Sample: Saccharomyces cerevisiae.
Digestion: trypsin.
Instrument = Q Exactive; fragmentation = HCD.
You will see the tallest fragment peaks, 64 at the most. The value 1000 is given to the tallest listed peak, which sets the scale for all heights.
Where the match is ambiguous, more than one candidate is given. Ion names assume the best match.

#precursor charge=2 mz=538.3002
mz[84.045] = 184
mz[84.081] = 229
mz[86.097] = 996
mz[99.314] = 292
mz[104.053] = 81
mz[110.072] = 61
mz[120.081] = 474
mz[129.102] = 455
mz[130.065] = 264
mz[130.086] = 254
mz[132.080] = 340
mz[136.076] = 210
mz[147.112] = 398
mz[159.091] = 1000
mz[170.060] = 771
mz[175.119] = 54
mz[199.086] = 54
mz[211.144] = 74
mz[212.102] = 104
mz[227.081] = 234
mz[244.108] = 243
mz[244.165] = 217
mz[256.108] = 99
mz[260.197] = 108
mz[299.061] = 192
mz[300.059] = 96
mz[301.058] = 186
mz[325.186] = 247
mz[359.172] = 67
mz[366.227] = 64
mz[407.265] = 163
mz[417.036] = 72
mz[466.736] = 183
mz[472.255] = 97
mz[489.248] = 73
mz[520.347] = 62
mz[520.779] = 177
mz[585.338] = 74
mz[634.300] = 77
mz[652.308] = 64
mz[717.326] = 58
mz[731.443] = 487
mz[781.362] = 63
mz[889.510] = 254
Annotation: 147.11 y1 +K, 260.20 y2 +I, 407.27 y3 +F, 520.35 y4 +I, 731.44 y6 +PN, 366.23 y6++, 889.51 y8 +GT, 244.11 b2 +WG, 129.10 y1-H2O, 130.09 y1-NH3, 652.31 b6-NH3, 212.10 internal PN, 325.19 internal PNI, 472.26 internal PNIF, 585.34 internal PNIFI, 84.08 Imm-K-NH3, 86.10 Imm-L/I, 120.08 Imm-F, 159.09 Imm-W
Assignment: WGTPNIFIK
Confidence: 0.99
Modifications: none | Molecular formula: C53H78N12O12 | Calculated mass: 1074.5862 Da | Error: -0.3 ppm | Explained intensity: 58% | Protein: Eukaryotic translation initiation factor 3 subunit C (NIP1, P32497) | Species: Saccharomyces cerevisiae | Observed mass: 1074.586 Da | Specificity: one end was not made by the enzyme | Stretches of unproven order: P4-N5